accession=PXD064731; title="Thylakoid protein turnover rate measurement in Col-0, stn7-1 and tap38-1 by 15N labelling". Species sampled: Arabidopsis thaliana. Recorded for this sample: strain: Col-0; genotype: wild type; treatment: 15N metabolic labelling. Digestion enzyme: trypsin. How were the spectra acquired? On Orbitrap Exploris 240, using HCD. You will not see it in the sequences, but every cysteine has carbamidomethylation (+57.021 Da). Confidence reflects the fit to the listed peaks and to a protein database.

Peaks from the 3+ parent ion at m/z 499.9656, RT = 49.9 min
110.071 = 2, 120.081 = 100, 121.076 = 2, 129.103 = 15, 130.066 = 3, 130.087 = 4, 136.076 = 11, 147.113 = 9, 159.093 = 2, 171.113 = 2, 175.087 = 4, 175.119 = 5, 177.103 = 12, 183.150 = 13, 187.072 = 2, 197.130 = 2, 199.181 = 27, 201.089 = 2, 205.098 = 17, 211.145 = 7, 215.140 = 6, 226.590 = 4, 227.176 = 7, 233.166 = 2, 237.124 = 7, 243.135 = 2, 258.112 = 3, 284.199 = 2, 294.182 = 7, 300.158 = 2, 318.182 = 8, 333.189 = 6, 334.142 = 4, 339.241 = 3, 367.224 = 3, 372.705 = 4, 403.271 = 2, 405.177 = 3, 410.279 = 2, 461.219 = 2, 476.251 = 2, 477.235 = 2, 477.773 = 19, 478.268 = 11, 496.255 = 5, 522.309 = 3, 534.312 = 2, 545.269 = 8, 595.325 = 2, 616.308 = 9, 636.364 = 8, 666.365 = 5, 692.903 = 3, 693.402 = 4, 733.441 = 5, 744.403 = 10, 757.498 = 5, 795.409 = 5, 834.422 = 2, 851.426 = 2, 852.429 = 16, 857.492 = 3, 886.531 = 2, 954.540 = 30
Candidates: {"ILGFIPIKAPDSAR": "confident, 99%"}
Modified residues: none
Calculated mass: 1496.8715 Da
Mass error: +2.3 ppm
Matched intensity: 64%
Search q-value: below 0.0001
Precursor neutral mass: 1496.875 Da
Ion assignments: 120.081 = imm F, 954.540 = y9, 199.181 = a2, 477.773 = y9^2, 205.098 = int GF, 183.150 = int IP-CO, 177.103 = int GF-CO, 744.403 = y7, 616.308 = y6, 545.269 = y5, 318.182 = int LGF, 636.364 = y12^2, 227.176 = b2, 211.145 = int IP, 333.189 = y3, 175.119 = y1, 693.402 = y13^2 isotope, 372.705 = y7^2, 692.903 = y13^2, 339.241 = int PIK, 857.492 = y8, 534.312 = y10^2, 410.279 = int PIKA, 284.199 = b3, 171.113 = int LG